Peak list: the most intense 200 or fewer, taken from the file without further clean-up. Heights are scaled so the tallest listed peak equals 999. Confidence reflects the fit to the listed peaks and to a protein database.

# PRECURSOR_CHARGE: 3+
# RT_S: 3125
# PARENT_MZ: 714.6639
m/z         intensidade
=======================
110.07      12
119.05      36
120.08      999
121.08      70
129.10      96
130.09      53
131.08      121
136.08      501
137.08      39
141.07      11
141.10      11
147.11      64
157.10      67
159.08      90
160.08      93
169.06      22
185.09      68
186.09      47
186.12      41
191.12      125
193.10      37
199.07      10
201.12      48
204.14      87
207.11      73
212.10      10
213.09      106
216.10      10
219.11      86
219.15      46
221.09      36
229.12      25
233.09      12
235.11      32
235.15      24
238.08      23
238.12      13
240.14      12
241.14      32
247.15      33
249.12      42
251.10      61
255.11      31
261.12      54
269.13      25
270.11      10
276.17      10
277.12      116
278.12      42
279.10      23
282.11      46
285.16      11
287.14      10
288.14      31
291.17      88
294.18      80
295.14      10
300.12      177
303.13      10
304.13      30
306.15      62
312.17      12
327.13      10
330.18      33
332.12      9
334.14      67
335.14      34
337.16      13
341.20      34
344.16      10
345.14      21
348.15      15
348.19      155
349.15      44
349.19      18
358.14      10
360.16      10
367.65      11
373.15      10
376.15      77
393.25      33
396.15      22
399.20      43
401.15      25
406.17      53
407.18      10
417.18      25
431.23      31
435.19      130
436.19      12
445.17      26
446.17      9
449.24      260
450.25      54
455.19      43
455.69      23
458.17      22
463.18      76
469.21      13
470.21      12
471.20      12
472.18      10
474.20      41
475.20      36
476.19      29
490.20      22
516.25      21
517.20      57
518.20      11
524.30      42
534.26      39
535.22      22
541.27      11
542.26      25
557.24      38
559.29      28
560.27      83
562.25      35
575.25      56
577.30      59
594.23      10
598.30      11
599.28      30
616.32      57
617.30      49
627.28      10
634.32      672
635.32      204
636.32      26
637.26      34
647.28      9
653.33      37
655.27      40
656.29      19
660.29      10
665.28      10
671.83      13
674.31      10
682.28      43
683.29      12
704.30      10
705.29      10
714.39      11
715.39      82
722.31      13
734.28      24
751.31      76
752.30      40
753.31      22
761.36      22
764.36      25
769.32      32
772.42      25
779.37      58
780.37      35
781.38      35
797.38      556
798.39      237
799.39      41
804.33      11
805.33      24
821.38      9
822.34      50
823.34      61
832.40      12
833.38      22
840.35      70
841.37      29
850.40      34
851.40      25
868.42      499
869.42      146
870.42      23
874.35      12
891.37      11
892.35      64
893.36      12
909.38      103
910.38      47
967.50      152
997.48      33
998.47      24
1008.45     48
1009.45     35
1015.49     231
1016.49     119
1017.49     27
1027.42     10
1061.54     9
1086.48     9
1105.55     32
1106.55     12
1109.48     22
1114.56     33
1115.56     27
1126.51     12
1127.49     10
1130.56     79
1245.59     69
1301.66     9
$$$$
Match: [+43.0058]-AFFEGFNATVFAYGQTGSGK (strong, 90%)
Formula: C99H136N24O30; Mass error: -7.3 ppm; Explained intensity: 60%; Cleavages seen: 11 of 19
Assignments: 120.08 (imm(F)); 121.08 (imm(F) 13C); 129.10 (y1-H2O); 130.09 (y1-NH3); 131.08 (internal-TG-CO); 136.08 (imm(Y)); 137.08 (imm(Y) 13C); 141.07 (internal-TG-H2O); 147.11 (y1); 159.08 (internal-TG); 186.09 (internal-NA); 186.12 (y2-H2O); 191.12 (internal-FA-CO); 193.10 (internal-YG-CO); 201.12 (internal-TV); 204.14 (y2); 207.11 (internal-AY-CO); 219.11 (internal-FA); 219.15 (internal-VF-CO); 221.09 (internal-YG); 235.11 (internal-AY); 247.15 (internal-VF); 249.12 (internal-FE-CO); 277.12 (internal-FE); 287.14 (internal-NAT); 291.17 (y3); 303.13 (internal-TGSG); 330.18 (y4-H2O); 334.14 (internal-FEG); 344.16 (internal-GQTG); 348.19 (y4); 349.15 (internal-YGQ); 349.19 (y4 13C); 399.20 (y8++); 431.23 (y5-H2O); 449.24 (y5); 559.29 (y6-H2O); 560.27 (y6-NH3); 577.30 (y6); 634.32 (y7); 635.32 (y7 13C); 636.32 (y7 13C2); 779.37 (y8-H2O); 797.38 (y8); 798.39 (y8 13C); 799.39 (y8 13C2); 850.40 (y9-H2O); 851.40 (y9-NH3); 868.42 (y9); 869.42 (y9 13C); 870.42 (y9 13C2); 997.48 (y10-H2O); 998.47 (y10-H2O 13C); 1015.49 (y10); 1016.49 (y10 13C); 1017.49 (y10 13C2); 1114.56 (y11); 1115.56 (y11 13C)
Likely also present: SPDYVSQEMVFK (2+), giving 185.09 (b2); 294.18 (y2); 300.12 (b3); 393.25 (y3); 463.18 (b4); 562.25 (b5); 967.50 (y8); 1130.56 (y9); 1245.59 (y10)

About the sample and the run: Organism: Homo sapiens. The peptide ions were fragmented by HCD.